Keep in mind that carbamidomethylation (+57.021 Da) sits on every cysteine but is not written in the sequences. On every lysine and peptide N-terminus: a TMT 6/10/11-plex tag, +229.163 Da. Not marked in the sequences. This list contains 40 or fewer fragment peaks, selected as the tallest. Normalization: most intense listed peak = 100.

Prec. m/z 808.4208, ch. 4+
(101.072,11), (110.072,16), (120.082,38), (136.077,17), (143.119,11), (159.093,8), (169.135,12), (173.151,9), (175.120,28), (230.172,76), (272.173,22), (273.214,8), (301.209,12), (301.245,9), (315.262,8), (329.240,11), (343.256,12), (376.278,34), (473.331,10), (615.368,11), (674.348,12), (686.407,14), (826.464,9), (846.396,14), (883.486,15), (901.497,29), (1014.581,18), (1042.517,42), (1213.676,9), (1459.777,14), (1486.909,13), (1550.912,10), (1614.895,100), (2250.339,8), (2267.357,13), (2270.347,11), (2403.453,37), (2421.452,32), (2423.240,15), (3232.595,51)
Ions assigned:
101.072,Q immonium
120.082,F immonium
175.120,y_1
230.172,whole tag
272.173,y_2
315.262,a_1
343.256,b_1
615.368,b_4
674.348,y_6
686.407,b_5
826.464,b_7-H2O
846.396,y_8
883.486,b_8-H2O
901.497,b_8
1014.581,b_9
1042.517,y_10
1213.676,b_11
Match: INSAAGTGIQATLINCFVQPVGDSVSEPR
Reliability: 0.90
PTMs: only the fixed ones | Formula: C136[13C]4H229N38[15N]O46S | Calculated mass: 3229.6604 Da | Bonds covered: 11 of 28 | Observed mass: 3229.654 Da

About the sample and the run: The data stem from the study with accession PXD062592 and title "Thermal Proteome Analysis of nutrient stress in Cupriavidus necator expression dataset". Source species: Cupriavidus necator H16. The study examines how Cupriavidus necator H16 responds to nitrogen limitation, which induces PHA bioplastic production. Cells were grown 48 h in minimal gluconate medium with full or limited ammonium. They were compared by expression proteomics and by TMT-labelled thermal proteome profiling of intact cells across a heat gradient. Sample details: strain: H16; material: cells. The proteins were cleaved with trypsin. Measurements were performed with Q Exactive as the instrument. Charge deconvolution was applied to those fragments whose charge was readable.